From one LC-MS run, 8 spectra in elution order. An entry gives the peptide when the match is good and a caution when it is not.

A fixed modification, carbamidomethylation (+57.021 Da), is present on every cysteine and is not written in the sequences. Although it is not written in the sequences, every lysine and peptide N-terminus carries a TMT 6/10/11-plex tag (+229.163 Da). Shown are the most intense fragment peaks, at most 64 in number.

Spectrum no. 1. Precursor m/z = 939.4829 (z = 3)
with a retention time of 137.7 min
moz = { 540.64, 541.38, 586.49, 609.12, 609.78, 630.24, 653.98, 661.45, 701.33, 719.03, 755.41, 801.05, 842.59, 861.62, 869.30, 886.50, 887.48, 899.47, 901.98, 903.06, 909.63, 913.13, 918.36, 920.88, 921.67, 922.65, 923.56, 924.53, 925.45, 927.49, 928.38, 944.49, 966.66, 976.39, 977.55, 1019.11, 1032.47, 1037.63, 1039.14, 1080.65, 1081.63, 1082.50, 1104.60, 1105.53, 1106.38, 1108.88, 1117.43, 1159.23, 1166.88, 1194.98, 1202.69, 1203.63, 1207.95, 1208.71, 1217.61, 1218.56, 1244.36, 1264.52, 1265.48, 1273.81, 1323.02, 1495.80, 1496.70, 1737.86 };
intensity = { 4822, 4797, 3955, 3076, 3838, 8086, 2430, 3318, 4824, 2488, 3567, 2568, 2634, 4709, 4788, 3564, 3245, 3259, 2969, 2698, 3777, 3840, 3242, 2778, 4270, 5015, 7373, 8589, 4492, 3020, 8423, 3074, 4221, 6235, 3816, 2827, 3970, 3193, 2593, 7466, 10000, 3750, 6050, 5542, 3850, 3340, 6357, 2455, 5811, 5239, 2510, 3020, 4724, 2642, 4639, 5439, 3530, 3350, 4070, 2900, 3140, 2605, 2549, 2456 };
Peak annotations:
| m/z | ion |
|---|---|
| 630.24 | b4 |
| 661.45 | y12^2 |
| 701.33 | b5 |
| 719.03 | y13^2 |
| 755.41 | y7 |
| 861.62 | b6 |
| 869.30 | b13^2 |
| 886.50 | y8 |
| 920.88 | y16^2 |
| 976.39 | b7 |
| 977.55 | b7 isotope |
| 1080.65 | y10 |
| 1104.60 | b8 |
| 1217.61 | b9 |
| 1495.80 | b11 |
| 1496.70 | b11 isotope |
Peptide call: TVAEACDQIYDQLHGMGIVTLPR, firm
Protein match: Ubiquitin carboxyl-terminal hydrolase 47 (PAPYR_2360, A0ABQ8UT95)
Order not shown by the fragments: T1-E4, Q12-L13, H14-G15, G17-R23

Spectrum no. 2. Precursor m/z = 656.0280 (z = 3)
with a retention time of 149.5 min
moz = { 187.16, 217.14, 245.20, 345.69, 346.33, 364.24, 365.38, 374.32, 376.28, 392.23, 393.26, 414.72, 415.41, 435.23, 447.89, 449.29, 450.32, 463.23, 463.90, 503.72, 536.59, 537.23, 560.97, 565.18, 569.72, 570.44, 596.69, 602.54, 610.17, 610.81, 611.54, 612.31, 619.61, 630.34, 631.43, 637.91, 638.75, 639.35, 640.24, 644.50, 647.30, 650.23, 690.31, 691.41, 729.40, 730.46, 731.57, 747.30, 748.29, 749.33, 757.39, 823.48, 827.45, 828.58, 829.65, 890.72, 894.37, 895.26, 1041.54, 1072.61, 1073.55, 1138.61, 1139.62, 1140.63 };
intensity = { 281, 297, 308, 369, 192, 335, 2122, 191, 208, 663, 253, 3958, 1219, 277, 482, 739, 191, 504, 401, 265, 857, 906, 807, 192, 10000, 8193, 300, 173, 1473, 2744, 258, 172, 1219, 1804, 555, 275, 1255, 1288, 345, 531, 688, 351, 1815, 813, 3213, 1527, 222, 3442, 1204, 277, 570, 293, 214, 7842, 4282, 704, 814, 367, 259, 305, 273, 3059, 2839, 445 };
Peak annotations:
| m/z | ion |
|---|---|
| 345.69 | y6^2 |
| 365.38 | b5^2 or y7-H2O^2 |
| 414.72 | b6^2 |
| 435.23 | y3 |
| 447.89 | y8^2 |
| 537.23 | b8^2 |
| 560.97 | y10-H2O^2 |
| 569.72 | y10^2 |
| 610.17 | b9^2 or y11-H2O^2 |
| 619.61 | y11^2 |
| 630.34 | b4 |
| 631.43 | b4 isotope |
| 639.35 | b10^2 |
| 690.31 | y6 |
| 691.41 | y6 isotope |
| 729.40 | b5 |
| 730.46 | b5 isotope |
| 747.30 | y7 |
| 748.29 | y7 isotope |
| 757.39 | b13-H2O^2 |
| 828.58 | b6 |
| 829.65 | b6 isotope |
| 894.37 | y8 |
| 895.26 | y8 isotope |
| 1041.54 | y9 |
| 1072.61 | b8 |
| 1138.61 | y10 |
Peptide call: SLTVVVPFFGPGTMER, firm
Protein match: Ribose-phosphate pyrophosphokinase 4 (PAPYR_3596, A0ABQ8UP33)
Order not shown by the fragments: S1-V4, P11-T13, M14-R16

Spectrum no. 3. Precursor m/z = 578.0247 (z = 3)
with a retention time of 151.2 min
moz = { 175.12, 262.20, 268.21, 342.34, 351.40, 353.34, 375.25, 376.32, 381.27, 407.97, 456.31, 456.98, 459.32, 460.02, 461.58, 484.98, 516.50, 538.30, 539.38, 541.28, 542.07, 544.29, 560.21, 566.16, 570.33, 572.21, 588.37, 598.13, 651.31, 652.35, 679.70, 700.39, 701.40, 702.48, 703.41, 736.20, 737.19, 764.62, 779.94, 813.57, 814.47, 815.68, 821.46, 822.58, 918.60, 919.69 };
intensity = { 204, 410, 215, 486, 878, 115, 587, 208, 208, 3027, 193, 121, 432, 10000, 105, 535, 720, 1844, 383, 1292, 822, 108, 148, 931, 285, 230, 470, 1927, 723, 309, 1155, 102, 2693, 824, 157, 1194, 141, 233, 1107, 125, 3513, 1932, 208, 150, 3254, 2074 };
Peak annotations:
| m/z | ion |
|---|---|
| 175.12 | y1 |
| 262.20 | y2 |
| 351.40 | b5^2 |
| 375.25 | y3 |
| 376.32 | y3 isotope |
| 407.97 | b6^2 |
| 459.32 | a3 |
| 460.02 | y8^2 |
| 484.98 | b8^2 |
| 516.50 | y9^2 |
| 538.30 | y4 |
| 539.38 | y4 isotope |
| 541.28 | b9^2 |
| 570.33 | b4-H2O |
| 572.21 | prec-H2O^3 |
| 588.37 | b4 |
| 598.13 | b10^2 |
| 651.31 | y5 |
| 652.35 | y5 isotope |
| 679.70 | b11^2 |
| 701.40 | b5 |
| 702.48 | b5 isotope |
| 736.20 | b12^2 |
| 764.62 | y6 |
| 779.94 | b13^2 |
| 814.47 | b6 |
| 821.46 | y7 |
| 918.60 | y8 |
| 919.69 | y8 isotope |
Peptide call: AVSTLLPGLLYISR, firm
Protein match: DNA polymerase phi (PAPYR_5822, A0ABQ8UJM9)
Order not shown by the fragments: A1-T4

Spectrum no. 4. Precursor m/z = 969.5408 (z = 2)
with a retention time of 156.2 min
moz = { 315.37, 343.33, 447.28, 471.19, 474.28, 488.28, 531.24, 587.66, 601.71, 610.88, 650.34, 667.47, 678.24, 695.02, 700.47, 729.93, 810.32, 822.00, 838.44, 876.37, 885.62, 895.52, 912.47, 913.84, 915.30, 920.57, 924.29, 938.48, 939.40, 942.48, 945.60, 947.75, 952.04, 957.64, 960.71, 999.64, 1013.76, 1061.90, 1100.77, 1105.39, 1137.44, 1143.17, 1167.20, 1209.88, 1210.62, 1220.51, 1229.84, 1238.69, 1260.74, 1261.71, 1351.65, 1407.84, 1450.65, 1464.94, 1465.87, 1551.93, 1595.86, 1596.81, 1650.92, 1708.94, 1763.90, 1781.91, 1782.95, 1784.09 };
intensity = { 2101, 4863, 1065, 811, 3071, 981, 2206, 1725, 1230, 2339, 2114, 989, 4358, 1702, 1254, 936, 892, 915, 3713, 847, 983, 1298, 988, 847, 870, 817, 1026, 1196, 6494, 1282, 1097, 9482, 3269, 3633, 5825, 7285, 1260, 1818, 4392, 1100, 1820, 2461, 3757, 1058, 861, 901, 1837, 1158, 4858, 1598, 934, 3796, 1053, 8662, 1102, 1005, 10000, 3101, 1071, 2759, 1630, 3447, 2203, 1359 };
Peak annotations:
| m/z | ion |
|---|---|
| 315.37 | a1 |
| 343.33 | b1 |
| 474.28 | b2 |
| 488.28 | y4 |
| 531.24 | b3 |
| 650.34 | a4 |
| 678.24 | b4 |
| 700.47 | y6 |
| 838.44 | b5 |
| 885.62 | y8-NH3 |
| 939.40 | b6 |
| 960.71 | prec-H2O^2 |
| 999.64 | y9 |
| 1100.77 | y10 |
| 1137.44 | b8 |
| 1210.62 | a9 |
| 1238.69 | b9 |
| 1260.74 | y11 |
| 1261.71 | y11 isotope |
| 1351.65 | b10 |
| 1407.84 | y12 |
| 1450.65 | b11 |
| 1464.94 | y13 |
| 1465.87 | y13 isotope |
| 1595.86 | y14 |
| 1596.81 | y14 isotope |
| 1650.92 | b13 |
| 1763.90 | b14 |
Peptide call: IMGFCTPTTLVSLIR, firm
Protein match: F-box domain-containing protein (PAPYR_3798, A0ABQ8ULK2)
Order not shown by the fragments: P7-T8, S12-L13

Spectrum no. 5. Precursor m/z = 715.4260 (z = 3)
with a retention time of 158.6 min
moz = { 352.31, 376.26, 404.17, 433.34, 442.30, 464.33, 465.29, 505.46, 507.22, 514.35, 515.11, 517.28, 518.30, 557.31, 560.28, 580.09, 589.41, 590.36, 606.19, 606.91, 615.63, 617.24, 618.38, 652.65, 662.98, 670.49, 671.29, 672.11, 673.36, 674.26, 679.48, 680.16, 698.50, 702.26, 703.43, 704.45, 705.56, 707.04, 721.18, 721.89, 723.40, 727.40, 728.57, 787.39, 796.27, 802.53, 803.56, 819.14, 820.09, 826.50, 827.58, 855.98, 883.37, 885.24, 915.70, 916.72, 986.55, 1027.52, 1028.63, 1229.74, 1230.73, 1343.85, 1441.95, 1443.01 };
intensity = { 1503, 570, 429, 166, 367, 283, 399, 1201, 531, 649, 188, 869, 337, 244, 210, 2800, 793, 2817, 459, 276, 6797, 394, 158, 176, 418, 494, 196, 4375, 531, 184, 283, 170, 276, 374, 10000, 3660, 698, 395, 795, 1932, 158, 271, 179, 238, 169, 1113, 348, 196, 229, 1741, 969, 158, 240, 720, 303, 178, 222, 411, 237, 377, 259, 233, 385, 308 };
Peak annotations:
| m/z | ion |
|---|---|
| 352.31 | y4^2 |
| 376.26 | y1 |
| 442.30 | b2 |
| 505.46 | b9-H2O^2 |
| 507.22 | y2 |
| 514.35 | b9^2 |
| 557.31 | b3 |
| 580.09 | b10^2 |
| 589.41 | y3-NH3 |
| 615.63 | b11^2 |
| 662.98 | b12-H2O^2 |
| 670.49 | b4 |
| 671.29 | b4 isotope |
| 672.11 | b12^2 |
| 703.43 | y4 |
| 704.45 | y4 isotope |
| 721.89 | b13^2 |
| 727.40 | b5 |
| 802.53 | y5 |
| 803.56 | y5 isotope |
| 826.50 | b6 |
| 827.58 | b6 isotope |
| 915.70 | y6 |
| 916.72 | y6 isotope |
| 986.55 | y7 |
| 1027.52 | b9 |
| 1028.63 | b9 isotope |
| 1229.74 | b11 |
| 1230.73 | b11 isotope |
| 1441.95 | b13 |
| 1443.01 | b13 isotope |
Peptide call: VLDLGVGSGMALVPVMK, firm
Protein match: Methyltransferase type 12 (PAPYR_4946, A0ABQ8UIU3)
Order not shown by the fragments: V1-L2, G7-G9, P14-V15

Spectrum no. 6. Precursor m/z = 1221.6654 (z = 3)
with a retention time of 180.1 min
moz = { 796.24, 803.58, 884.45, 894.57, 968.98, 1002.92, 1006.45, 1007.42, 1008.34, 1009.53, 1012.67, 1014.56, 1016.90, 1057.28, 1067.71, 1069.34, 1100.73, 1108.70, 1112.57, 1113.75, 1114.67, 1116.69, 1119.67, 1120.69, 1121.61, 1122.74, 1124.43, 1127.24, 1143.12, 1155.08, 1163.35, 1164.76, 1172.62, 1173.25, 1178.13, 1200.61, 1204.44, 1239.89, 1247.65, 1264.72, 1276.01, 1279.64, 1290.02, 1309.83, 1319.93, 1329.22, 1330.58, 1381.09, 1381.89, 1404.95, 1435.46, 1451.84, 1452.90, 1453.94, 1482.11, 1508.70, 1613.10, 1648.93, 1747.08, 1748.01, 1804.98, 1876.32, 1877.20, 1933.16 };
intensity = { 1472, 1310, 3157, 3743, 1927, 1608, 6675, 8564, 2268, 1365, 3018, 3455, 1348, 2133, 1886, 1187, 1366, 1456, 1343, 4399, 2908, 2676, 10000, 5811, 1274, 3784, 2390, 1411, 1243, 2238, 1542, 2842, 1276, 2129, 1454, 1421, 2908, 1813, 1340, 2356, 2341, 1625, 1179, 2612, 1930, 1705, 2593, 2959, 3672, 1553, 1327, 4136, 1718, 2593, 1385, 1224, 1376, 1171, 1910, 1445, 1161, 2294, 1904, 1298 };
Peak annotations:
| m/z | ion |
|---|---|
| 796.24 | y6 |
| 884.45 | b6 |
| 894.57 | y16^2 |
| 1006.45 | y8 |
| 1012.67 | b8 |
| 1113.75 | b9 |
| 1114.67 | b9 isotope |
| 1119.67 | y9 |
| 1120.69 | y9 isotope |
| 1172.62 | b22^2 |
| 1276.01 | y24^2 |
| 1309.83 | b11 |
| 1319.93 | y11 |
| 1329.22 | b25^2 |
| 1451.84 | b13 |
| 1452.90 | b13 isotope |
| 1482.11 | b28-H2O^2 |
| 1747.08 | b16 |
| 1748.01 | b16 isotope |
| 1876.32 | b17 |
| 1877.20 | b17 isotope |
| 1933.16 | b18 |
Peptide call: VMTPILGATPVAAPVVEGPNAETVLPLLTEM(ox)MR, tentative; VMTPILGATPVAAPVVEGPNAETVLPLLTEMM(ox)R, tentative
Protein match: Narbonolide/10-deoxymethynolide synthase PikA1 (PAPYR_8948, A0ABQ8U9J5)

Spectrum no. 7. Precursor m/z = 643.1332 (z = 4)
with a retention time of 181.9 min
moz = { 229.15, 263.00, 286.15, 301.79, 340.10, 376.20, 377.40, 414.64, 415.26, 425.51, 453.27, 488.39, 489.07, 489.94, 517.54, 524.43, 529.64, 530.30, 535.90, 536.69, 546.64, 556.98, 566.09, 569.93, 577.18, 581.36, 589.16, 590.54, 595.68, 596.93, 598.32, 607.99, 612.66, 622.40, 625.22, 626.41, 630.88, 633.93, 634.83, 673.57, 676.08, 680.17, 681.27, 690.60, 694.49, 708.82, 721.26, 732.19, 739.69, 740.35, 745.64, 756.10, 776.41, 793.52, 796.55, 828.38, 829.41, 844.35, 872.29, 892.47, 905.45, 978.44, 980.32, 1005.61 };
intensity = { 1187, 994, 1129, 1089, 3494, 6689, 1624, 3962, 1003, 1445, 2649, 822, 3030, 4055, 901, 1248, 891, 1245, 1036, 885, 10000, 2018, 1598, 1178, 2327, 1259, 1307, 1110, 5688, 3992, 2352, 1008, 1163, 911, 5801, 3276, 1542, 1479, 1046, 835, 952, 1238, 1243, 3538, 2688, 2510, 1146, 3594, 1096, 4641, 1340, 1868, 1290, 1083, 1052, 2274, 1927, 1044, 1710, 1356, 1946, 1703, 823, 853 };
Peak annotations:
| m/z | ion |
|---|---|
| 301.79 | y3^2 |
| 376.20 | y1 |
| 377.40 | y1 isotope |
| 414.64 | y5^2 |
| 489.07 | y2 |
| 535.90 | y7^2 |
| 690.60 | y10^2 |
| 721.26 | b4 |
| 740.35 | y11^2 |
| 796.55 | y12^2 |
| 828.38 | y5 |
| 978.44 | b6 |
Peptide call: IFCAEQIVVPLELPEILK, firm
Protein match: Radial spoke protein 11 (PAPYR_3325, A0ABQ8UMA9)
Order not shown by the fragments: I1-A4, E5-Q6, V9-L11, E12-L13, P14-E15

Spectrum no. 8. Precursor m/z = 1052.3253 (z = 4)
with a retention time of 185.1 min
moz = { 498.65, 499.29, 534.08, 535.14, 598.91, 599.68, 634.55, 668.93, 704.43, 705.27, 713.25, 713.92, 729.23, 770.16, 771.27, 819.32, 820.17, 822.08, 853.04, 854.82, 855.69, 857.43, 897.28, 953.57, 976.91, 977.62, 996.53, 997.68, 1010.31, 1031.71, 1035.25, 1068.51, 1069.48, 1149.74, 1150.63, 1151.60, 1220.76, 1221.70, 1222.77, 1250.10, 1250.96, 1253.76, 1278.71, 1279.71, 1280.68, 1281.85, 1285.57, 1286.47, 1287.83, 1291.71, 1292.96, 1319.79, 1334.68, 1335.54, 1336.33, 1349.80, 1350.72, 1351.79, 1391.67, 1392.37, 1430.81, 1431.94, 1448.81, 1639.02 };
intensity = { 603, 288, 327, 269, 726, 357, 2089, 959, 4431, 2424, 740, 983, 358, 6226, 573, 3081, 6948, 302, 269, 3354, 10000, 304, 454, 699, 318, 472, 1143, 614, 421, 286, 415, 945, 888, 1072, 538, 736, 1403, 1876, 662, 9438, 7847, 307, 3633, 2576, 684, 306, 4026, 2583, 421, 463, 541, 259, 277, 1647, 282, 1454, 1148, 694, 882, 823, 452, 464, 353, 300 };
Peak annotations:
| m/z | ion |
|---|---|
| 634.55 | b11^2 |
| 729.23 | b5 |
| 770.16 | b14^2 |
| 857.43 | y7-NH3 |
| 953.57 | y8-H2O |
| 996.53 | b8 |
| 997.68 | b8 isotope |
| 1068.51 | y9 |
| 1250.10 | y24^2 |
| 1278.71 | y11 |
| 1279.71 | y11 isotope |
| 1285.57 | y25^2 |
| 1287.83 | b25^2 |
| 1334.68 | y26^2 |
| 1349.80 | y12 |
| 1350.72 | y12 isotope |
| 1391.67 | y27^2 |
| 1430.81 | y13-H2O |
| 1448.81 | y13 |
Peptide call: ALEADPAVAEASALVAPLPTVAEASALVAPLPPEAEQELR, good
Order not shown by the fragments: A1-D5, P6-V8, A9-A11, S12-A13, P17-S25, A26-L27, P30-L31, P32-R40

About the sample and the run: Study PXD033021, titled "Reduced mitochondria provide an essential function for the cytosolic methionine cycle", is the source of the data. The origin of the sample is Paratrimastix pyriformis. Conditions of this sample: material: cells; tmt channels: differential centrifugation subcellular fractions (LOPIT). Proteins were proteolysed with trypsin. Recorded with CID fragmentation (instrument: Orbitrap Fusion). Expect fragment mass errors of up to 0.5 m/z.